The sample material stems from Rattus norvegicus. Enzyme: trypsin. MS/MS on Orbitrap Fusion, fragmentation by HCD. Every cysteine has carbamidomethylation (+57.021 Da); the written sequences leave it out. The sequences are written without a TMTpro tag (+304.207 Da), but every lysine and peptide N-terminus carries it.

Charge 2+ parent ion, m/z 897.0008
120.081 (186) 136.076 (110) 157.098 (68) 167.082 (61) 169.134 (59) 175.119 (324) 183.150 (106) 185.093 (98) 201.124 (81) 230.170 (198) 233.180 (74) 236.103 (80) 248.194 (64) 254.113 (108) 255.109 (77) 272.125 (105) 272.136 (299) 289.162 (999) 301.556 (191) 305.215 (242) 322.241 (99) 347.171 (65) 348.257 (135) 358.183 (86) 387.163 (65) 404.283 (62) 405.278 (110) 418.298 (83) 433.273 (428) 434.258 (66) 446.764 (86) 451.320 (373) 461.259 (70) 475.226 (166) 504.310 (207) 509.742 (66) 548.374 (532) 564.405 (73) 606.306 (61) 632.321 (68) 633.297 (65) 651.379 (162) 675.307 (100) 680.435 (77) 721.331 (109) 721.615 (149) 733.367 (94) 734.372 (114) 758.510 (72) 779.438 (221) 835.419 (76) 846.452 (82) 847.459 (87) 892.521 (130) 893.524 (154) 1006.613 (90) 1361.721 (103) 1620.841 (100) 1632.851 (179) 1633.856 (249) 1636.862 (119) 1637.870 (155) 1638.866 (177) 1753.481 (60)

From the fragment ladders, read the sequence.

Precursor: m/z 897.0008; charge: 2+; neutral mass: 1791.987 Da.

Here is the y series, read from the C-terminus and starting from water plus a proton (19.018):
y1 175.119: +156.101 = R
y2 289.162: +114.043 = N
y(n) 475.226: +186.064 = perhaps W, or A + D, or E + G (order unknown)
y(n) 675.307: +200.081 = perhaps A + E (order unknown)
Last y -> MH+ (whole peptide): 1117.69 = a gap of unknown composition

b-ion ladder, read starting at the N-terminus, from a single proton (1.007):
b1 433.273: +432.266 = Q with the terminal +304.21
b2 504.310: +71.037 = A
b3 651.379: +147.069 = F
b4 779.438: +128.059 = Q
b5 892.521: +113.083 = L/I

From b 892.521, y 675.307 and the neutral mass: 226.17 = perhaps L/I + L/I

That gives QAFQL[gap 226.17][gap 200.081][gap 186.064]NR; these steps do not settle the rest. I and L are not distinguished.

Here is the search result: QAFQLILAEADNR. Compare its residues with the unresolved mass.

Gap 226.17 -> IL (226.168)
Gap 200.081 -> AE (200.080)
Gap 186.064 -> AD (186.064)
Total: 1791.980 Da calculated, 1791.987 Da from the precursor.

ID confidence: firm
Marked peaks: y1 = 175.119; y2 = 289.162; y4 = 475.226; y6 = 675.307; b1 = 433.273; b2 = 504.310; b3 = 651.379; b4 = 779.438; b5 = 892.521; y2-NH3 = 272.136; y3-NH3 = 387.163; a1 = 405.278; internal AEA-H2O = 254.113; internal AEA = 272.125; internal AFQ = 347.171; imm F = 120.081; intact tag = 305.215